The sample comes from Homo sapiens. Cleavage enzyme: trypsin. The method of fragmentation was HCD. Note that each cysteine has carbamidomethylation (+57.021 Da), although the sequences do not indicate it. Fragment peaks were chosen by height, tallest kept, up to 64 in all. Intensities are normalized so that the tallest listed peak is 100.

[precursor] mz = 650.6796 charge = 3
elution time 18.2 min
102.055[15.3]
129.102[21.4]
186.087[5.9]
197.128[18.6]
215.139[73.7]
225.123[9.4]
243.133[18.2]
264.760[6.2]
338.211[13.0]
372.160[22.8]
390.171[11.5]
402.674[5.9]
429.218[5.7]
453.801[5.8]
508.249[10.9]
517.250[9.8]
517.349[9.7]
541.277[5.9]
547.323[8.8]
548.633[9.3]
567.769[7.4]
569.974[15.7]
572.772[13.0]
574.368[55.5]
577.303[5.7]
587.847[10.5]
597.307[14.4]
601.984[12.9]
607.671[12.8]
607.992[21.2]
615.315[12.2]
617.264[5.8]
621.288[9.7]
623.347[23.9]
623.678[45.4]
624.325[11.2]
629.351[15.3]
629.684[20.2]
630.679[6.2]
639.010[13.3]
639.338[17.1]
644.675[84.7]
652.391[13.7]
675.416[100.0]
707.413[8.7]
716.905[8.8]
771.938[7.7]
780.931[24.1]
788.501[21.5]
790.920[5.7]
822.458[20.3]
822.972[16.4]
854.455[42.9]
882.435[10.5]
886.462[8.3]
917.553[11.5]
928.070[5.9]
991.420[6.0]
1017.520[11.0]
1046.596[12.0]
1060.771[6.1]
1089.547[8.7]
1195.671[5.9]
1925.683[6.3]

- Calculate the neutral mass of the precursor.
  In daltons, 1949.017, from (m/z − 1.00728) × 3.

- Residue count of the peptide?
  It contains 16 residues.

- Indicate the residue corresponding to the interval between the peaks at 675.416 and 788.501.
  Between the peaks lies a gap of 113.085, matching leucine or isoleucine (L/I), for which the residue mass is 113.084.

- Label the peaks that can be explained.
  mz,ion
675.416,y6
644.675,prec-18^3+
215.139,a2
574.368,y5
854.455,y14^2+
780.931,y13^2+
372.160,b3-18
788.501,y7
129.102,y1-18
822.458,y14-64^2+
629.684,prec-64^3+ 13C
243.133,b2
569.974,y14^3+
629.351,prec-64^3+
102.055,a1
338.211,y6^2+
572.772,b9-18^2+
607.671,y15^3+
1046.596,y9
390.171,b3
917.553,y8
508.249,b8-18^2+
587.847,y10^2+
517.250,b8^2+
517.349,y4
225.123,b2-18
707.413,y12-18^2+
771.938,y13-18^2+

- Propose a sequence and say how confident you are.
  ELM[Oxidation]EEKKEEITGTLRK (99%)